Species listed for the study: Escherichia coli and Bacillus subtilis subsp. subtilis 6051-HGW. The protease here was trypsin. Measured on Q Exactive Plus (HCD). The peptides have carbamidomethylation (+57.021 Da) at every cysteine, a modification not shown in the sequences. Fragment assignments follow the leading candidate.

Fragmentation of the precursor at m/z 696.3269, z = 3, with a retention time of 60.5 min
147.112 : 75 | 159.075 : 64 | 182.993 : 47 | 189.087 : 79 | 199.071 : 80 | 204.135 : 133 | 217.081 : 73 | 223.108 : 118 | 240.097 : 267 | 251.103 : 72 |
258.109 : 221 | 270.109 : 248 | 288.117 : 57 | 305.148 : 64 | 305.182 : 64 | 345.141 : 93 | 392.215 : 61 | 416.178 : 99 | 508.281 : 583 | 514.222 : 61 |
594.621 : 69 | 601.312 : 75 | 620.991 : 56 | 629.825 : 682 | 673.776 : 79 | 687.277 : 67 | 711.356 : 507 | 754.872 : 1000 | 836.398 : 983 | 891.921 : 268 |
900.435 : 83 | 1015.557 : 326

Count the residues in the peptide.
The peptide has 20 residues.

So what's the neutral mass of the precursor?
With 1.00728 as the proton mass, (m/z − 1.00728) × 3 = 2085.959 Da.

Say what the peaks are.
y1	147.11
y2	204.14
y3	305.18
y4	392.22
y10	1015.56
y10^2	508.28
y12^2	601.31
y13^2	629.83
y14^2	711.36
y15^2	754.87
y16^2	836.40
y17^2	900.44
b2	159.08
b3	288.12
b4	416.18
y17-NH3^2	891.92
b3-H2O	270.11
ST internal	189.09
SE-H2O internal	199.07
SE internal	217.08
YS-CO internal	223.11
EQ-H2O internal	240.10
YS internal	251.10
EQ internal	258.11
SEQ internal	345.14

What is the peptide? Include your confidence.
1) ASEQYSYGADPVRDGVSTGK, probability 0.99

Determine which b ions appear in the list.
b2, b3 and b4.

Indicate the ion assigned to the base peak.
m/z 754.872 corresponds to y15^2, i.e. the last 15 residues (SYGADPVRDGVSTGK), charge 2+.

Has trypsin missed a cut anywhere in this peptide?
No cut occurred after R13, so the count is 1.